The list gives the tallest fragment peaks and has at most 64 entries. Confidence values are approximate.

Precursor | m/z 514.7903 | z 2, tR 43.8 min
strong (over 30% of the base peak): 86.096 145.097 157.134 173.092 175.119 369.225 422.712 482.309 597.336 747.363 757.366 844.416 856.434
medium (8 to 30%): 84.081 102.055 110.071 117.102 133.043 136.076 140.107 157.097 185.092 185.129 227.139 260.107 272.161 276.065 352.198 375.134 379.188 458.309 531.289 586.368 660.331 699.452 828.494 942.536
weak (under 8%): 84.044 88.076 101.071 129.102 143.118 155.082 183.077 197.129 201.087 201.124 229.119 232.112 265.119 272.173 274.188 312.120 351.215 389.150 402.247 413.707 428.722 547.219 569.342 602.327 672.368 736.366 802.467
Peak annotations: y1 +R at 175.12 | y2 +V at 274.19 | y3 +K[+56.0262] at 458.31 | y4 +Q at 586.37 | y5 +L at 699.45 | y6 +E at 828.49 | b2 +EA at 201.09 | y4-NH3 at 569.34 | b2-H2O at 183.08 | b3-H2O at 312.12 | a1 at 102.06 | a2 at 173.09 | imm E-H2O at 84.04 | imm L/I at 86.10 | imm Q at 101.07
Best candidate: EAELQK[+56.0262]VR
Match confidence: fair
Not ruled out: none in contention
Measured neutral mass: 1027.566 Da

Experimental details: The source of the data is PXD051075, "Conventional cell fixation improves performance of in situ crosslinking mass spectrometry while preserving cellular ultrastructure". The study's record names Escherichia coli and Homo sapiens. The proteins were cleaved with trypsin. Peptides were fragmented with HCD and the spectra were recorded on Orbitrap Eclipse.